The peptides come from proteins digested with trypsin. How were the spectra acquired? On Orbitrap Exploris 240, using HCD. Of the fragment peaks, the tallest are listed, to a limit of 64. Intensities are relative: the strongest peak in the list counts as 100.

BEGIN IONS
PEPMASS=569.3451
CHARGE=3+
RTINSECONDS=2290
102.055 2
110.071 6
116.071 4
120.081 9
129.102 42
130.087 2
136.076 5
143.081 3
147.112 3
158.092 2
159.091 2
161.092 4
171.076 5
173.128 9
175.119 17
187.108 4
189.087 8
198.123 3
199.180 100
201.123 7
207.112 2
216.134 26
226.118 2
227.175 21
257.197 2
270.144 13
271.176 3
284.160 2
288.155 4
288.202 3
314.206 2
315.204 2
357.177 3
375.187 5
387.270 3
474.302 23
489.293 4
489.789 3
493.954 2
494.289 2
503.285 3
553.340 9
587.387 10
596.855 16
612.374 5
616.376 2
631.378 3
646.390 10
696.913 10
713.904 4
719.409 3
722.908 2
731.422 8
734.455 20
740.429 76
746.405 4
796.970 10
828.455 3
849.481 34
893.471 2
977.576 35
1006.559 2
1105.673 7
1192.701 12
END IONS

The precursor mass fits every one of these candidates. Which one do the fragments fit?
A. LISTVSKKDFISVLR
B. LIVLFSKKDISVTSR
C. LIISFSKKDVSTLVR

Answer: A, LISTVSKKDFISVLR. Number of matched b and y ions: 19 for A, 4 for B and 5 for C.

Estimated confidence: confident, 99%
What each peak is:
- F immonium, 120.08
- y1-NH3, 158.09
- ST-CO internal, 161.09
- ST-H2O internal, 171.08
- IS-CO internal, 173.13
- y1, 175.12
- VS internal, 187.11
- ST internal, 189.09
- SK-H2O internal, 198.12
- a2, 199.18
- IS internal, 201.12
- SK internal, 216.13
- b2, 227.18
- KK internal, 257.20
- STV-H2O internal, 270.14
- y2-NH3, 271.18
- STV internal, 288.16
- y2, 288.20
- b3, 314.21
- VSK internal, 315.20
- STVS internal, 375.19
- y3, 387.27
- y4, 474.30
- y8 2+, 489.29
- y13 3+, 493.95
- y13 3+ M+1, 494.29
- y9 2+, 553.34
- y5, 587.39
- y10 2+, 596.86
- y11 2+, 646.39
- y12 2+, 696.91
- y13-H2O 2+, 731.42
- y6, 734.46
- y13 2+, 740.43
- y14 2+, 796.97
- y7, 849.48
- y8, 977.58
- y9, 1105.67
- y10, 1192.70